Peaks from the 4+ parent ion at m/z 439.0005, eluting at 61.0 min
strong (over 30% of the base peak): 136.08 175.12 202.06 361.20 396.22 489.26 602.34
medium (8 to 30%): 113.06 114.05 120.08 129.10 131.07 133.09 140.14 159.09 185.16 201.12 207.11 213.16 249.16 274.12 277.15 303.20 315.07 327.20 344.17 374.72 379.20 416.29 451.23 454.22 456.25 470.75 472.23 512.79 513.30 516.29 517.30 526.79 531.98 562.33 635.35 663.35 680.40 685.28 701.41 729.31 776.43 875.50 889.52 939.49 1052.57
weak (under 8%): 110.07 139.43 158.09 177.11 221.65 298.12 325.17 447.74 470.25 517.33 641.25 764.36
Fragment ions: y(3) = 489.26, imm(Y) = 136.08, y(4) = 602.34, y(2) = 361.20, y(1) = 175.12, y(3)-NH3 = 472.23, b(7) = 939.49, b(8)^2+ = 526.79, a(5) = 635.35, b(6) = 776.43, y(2)-NH3 = 344.17, b(5) = 663.35, y(5) = 701.41, b(8) = 1052.57, imm(W) = 159.09, b(7)^2+ = 470.25, y(1)-NH3 = 158.09
Call: NKKEYIYLVIQWR (almost certain)
Monoisotopic mass: 1751.9723 Da; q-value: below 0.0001; Protein: E3 ubiquitin-protein ligase NEDD4 (NEDD4, P46934); Observed mass: 1751.973 Da; Residues the ladder does not order: N1-Y5

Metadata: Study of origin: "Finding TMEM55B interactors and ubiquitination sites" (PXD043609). The sample was obtained from Homo sapiens. Experimental condition: strain: U2OS; material: cells; genotype: overexpression of TMEM55B-GFP; extract: GFP immunoprecipitation, gel bands. Proteolytic enzyme: trypsin. Which instrument and fragmentation? Orbitrap Fusion Lumos and HCD.